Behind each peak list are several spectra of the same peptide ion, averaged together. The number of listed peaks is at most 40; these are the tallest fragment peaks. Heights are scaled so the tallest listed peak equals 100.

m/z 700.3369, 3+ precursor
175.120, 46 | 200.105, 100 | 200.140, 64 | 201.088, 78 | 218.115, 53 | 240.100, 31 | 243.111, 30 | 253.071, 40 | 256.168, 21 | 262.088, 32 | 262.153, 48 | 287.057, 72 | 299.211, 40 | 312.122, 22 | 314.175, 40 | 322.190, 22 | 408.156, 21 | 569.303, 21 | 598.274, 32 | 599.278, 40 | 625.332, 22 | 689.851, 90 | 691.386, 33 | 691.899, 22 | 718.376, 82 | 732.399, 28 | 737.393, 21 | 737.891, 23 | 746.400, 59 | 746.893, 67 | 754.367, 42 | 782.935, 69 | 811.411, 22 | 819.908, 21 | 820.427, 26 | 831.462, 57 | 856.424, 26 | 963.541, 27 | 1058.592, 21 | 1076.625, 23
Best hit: AKVTEKETTFNELM[Oxidation]N[Deamidated]QQA [90%]
Modifications: oxidation on M14 and deamidation on N15 | Explained intensity: 40% | Backbone bonds with an ion: 7 of 17 | Protein: Trigger factor (tig, P0A850) | Organism: Escherichia coli | Residues the ladder does not order: A1-K2, T4-N11, N15-Q16, Q17-A18
Fragment ions:
200.105,y2-H2O
200.140,b2
201.088,y2-NH3
218.115,y2
299.211,b3
625.332,b11++
689.851,b12++
737.393,b13-H2O++
737.891,b13-NH3++
746.400,b13++
746.893,b13++ isotope
811.411,b14-NH3++
819.908,b14++

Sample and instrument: The sample comes from Escherichia coli. MS/MS fragmentation: HCD.